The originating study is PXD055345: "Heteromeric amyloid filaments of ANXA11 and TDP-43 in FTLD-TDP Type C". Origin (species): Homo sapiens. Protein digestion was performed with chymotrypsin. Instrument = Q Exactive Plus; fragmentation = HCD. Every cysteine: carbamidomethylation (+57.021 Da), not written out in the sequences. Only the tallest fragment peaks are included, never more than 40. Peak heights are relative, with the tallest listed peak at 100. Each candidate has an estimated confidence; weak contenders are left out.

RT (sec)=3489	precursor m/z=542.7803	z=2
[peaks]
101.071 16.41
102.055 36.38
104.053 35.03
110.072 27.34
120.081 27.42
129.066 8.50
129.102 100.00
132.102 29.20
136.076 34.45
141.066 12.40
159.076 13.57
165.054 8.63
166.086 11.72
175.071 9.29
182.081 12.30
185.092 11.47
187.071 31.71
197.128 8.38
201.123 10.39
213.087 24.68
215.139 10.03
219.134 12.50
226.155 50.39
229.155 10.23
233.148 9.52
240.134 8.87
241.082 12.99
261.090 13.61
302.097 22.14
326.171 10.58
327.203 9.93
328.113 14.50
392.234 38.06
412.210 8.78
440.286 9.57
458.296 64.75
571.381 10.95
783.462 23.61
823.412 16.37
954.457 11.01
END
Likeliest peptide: ADDPDIPKTL
Probability correct: 0.99
Elemental formula: C47H77N11O18
Monoisotopic mass: 1083.5448 Da
Backbone bonds with an ion: 6 of 9
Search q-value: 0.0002
Source protein: Uridine diphosphate glucose pyrophosphatase NUDT14 (NUDT14, O95848)
Residues: 193-202
Organism: Homo sapiens
Observed mass: 1083.546 Da
Stretches of unproven order: A1-D2, P4-D5, P7-K8
What each peak is:
y1: 132.102
y2: 233.148
y4: 458.296
y5: 571.381
y7: 783.462
y7²⁺: 392.234
b2: 187.071
b3: 302.097
y2-H2O: 215.139
y4-H2O: 440.286
a2: 159.076
int. PDI: 326.171
int. PKT: 327.203
int. DDP: 328.113